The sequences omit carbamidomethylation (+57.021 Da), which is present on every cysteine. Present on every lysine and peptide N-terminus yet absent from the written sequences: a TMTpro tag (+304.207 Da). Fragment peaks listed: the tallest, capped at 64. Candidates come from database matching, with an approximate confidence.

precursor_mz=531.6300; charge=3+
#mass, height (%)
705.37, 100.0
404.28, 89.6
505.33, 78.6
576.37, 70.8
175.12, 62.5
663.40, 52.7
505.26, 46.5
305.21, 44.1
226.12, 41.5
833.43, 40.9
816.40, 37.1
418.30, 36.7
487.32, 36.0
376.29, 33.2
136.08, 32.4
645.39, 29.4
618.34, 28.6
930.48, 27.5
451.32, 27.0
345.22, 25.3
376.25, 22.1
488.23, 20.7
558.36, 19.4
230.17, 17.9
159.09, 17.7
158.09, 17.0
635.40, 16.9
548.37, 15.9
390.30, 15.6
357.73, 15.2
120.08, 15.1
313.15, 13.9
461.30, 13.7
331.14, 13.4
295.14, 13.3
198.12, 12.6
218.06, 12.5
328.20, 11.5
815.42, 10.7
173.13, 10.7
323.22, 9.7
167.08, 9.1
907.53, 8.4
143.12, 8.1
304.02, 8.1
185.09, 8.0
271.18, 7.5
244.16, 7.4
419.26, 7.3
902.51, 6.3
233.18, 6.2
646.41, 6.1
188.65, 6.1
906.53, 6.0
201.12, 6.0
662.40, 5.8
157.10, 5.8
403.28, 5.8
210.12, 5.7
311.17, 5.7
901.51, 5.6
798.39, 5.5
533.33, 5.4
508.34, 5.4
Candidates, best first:
#1 VTASPQSLCGLR | 0.99
Modified residues: only the fixed ones
Molecular formula: C61[13C]7H118N18[15N]2O21S
Precursor error: +0.3 ppm
Cleavages seen: 10 of 11
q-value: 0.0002
Observed mass: 1591.868 Da
Ion assignments: 157.10 is int. SP-CO, 158.09 is y1-NH3, 167.08 is int. SP-H2O, 173.13 is int. SL-CO, 175.12 is y1, 185.09 is int. SP, 198.12 is int. PQ-CO, 201.12 is int. SL, 218.06 is int. CG, 226.12 is int. PQ, 271.18 is y2-NH3, 295.14 is int. SPQ-H2O, 305.21 is cleaved tag, 313.15 is int. SPQ, 328.20 is y3-NH3, 331.14 is int. LCG, 345.22 is y3, 376.29 is a1, 404.28 is b1, 487.32 is b2-H2O, 488.23 is y4-NH3, 505.26 is y4, 505.33 is b2, 548.37 is a3, 558.36 is b3-H2O, 576.37 is b3, 618.34 is y5, 635.40 is a4, 645.39 is b4-H2O, 663.40 is b4, 705.37 is y6, 815.42 is y7-H2O, 816.40 is y7-NH3, 833.43 is y7, 930.48 is y8

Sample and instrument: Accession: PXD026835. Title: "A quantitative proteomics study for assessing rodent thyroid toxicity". Source species: Rattus norvegicus. Sample details: strain: Wistar (RjHan:WI), male; material: liver; fraction: 2. The digest was prepared with trypsin. The instrument in this experiment was Q Exactive HF; ions were fragmented by HCD.